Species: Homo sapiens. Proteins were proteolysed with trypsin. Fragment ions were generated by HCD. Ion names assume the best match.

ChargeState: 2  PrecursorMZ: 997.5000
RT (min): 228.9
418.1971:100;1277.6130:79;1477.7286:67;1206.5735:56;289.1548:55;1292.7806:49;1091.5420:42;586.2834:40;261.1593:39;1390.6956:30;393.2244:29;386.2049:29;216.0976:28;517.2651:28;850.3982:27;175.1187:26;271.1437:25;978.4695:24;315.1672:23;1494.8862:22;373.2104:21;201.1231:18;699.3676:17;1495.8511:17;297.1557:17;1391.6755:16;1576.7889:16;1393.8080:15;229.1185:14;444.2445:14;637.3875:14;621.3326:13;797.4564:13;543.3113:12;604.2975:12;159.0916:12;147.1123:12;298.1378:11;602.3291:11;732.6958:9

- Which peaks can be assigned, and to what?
  175.1187 (y1), 393.2244 (y3), 621.3326 (y5), 850.3982 (y7), 978.4695 (y8), 1091.5420 (y9), 1206.5735 (y10), 1277.6130 (y11), 1390.6956 (y12), 1477.7286 (y13), 1576.7889 (y14), 289.1548 (b2), 418.1971 (b3), 517.2651 (b4), 604.2975 (b5), 271.1437 (b2-18), 586.2834 (b5-18), 699.3676 (b6-18), 261.1593 (a2), 201.1231 (internal SL), 229.1185 (internal EV)

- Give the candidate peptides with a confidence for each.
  {"(+42.01)-VFEVSLADLQNDEVAFR": "high, 99%"}

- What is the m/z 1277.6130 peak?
  The ion y11 gives the peak at m/z 1277.6130; it corresponds to the last 11 residues (ADLQNDEVAFR), charge 1+.